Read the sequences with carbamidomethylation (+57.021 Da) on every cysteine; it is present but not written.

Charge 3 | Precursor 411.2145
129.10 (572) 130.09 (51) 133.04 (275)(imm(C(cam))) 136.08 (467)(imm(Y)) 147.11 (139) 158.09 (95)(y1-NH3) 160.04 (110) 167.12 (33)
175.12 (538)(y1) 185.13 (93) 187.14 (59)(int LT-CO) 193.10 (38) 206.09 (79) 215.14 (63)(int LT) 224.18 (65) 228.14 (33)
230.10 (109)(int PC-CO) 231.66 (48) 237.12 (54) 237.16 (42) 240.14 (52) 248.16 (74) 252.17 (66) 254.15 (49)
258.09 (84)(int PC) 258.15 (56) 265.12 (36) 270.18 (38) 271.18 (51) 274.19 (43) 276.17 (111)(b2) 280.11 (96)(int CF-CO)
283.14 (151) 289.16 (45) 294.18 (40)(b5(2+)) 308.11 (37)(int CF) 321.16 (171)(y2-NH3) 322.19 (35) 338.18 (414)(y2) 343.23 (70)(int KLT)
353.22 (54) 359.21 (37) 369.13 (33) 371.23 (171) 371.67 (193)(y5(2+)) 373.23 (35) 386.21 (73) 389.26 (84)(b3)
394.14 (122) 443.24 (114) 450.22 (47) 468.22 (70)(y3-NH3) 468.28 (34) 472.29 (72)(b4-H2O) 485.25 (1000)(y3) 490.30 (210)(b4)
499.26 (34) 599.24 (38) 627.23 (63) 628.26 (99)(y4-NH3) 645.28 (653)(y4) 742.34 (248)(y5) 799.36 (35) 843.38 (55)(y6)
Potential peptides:
- FKLTPCFYR, probability 0.98
Chemical formula: C59H86N14O13S; Share of listed intensity explained: 64%; Bond coverage: 7 of 8; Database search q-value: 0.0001; Protein: Photosystem I reaction center subunit II, chloroplastic (psaD, Q39615); Species: Chlamydomonas reinhardtii; Residues whose order the peaks leave open: F1-K2

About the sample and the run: The biological source of the sample is Chlamydomonas reinhardtii. Proteins were digested with trypsin. Recorded on Orbitrap Exploris 480.